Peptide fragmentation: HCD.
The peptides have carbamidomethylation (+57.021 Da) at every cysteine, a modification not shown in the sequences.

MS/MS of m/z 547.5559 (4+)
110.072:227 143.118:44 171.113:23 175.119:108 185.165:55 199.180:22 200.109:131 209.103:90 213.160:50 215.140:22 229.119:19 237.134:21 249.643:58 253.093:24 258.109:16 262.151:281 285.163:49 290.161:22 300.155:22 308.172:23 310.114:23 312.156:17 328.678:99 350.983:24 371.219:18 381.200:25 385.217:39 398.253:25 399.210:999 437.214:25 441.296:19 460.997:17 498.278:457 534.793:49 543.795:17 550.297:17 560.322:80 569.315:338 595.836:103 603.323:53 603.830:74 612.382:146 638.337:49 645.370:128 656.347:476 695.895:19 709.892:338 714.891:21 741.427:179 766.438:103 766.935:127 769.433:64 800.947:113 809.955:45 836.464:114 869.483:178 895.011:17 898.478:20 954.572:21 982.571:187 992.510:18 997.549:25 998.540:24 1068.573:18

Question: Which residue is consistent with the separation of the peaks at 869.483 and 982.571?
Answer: Measured gap 113.088 versus residue mass 113.084: a match to leucine or isoleucine (L/I).

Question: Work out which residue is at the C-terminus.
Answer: R, arginine.

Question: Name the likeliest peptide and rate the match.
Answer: RQLTLEQLHAVEISAVHSR [0.99]

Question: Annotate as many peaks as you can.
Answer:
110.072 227 H immonium
143.118 44 int AV-CO
171.113 23 int AV
175.119 108 y1
185.165 55 ?
199.180 22 ?
200.109 131 y3²⁺
209.103 90 int HA
213.160 50 ?
215.140 22 int LT
229.119 19 int VE
237.134 21 int VH
249.643 58 y4²⁺
253.093 24 ?
258.109 16 int EQ
262.151 281 y2
285.163 49 ?
290.161 22 ?
300.155 22 int AVE
308.172 23 int HAV
310.114 23 ?
312.156 17 ?
328.678 99 y6²⁺
350.983 24 ?
371.219 18 b6²⁺
381.200 25 y3-H2O
385.217 39 y7²⁺
398.253 25 b3
399.210 999 y3
437.214 25 int HAVE
441.296 19 ?
460.997 17 ?
498.278 457 y4
534.793 49 y10²⁺
543.795 17 ?
550.297 17 ?
560.322 80 b9²⁺
569.315 338 y5
595.836 103 b10²⁺
603.323 53 y11²⁺
603.830 74 y11²⁺ M+1
612.382 146 b5
638.337 49 y6-H2O
645.370 128 b11²⁺
656.347 476 y6
695.895 19 ?
709.892 338 b12²⁺
714.891 21 y13-H2O²⁺
741.427 179 b6
766.438 103 b13²⁺
766.935 127 b13²⁺ M+1
769.433 64 y7
800.947 113 b14-H2O²⁺
809.955 45 b14²⁺
836.464 114 b15-H2O²⁺
869.483 178 b7
895.011 17 b16²⁺
898.478 20 y8
954.572 21 a8
982.571 187 b8
992.510 18 ?
997.549 25 y9
998.540 24 b18-NH3²⁺
1068.573 18 y10

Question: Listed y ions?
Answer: y1, y2, y3, y4, y5, y6, y7, y8, y9, y10 and y11.

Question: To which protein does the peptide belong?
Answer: Tudor-interacting repair regulator protein (NUDT16L1, Q9BRJ7), residues 115 to 133.

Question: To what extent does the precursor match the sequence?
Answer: By calculation the m/z is 547.5553, which means an error of +1.1 ppm.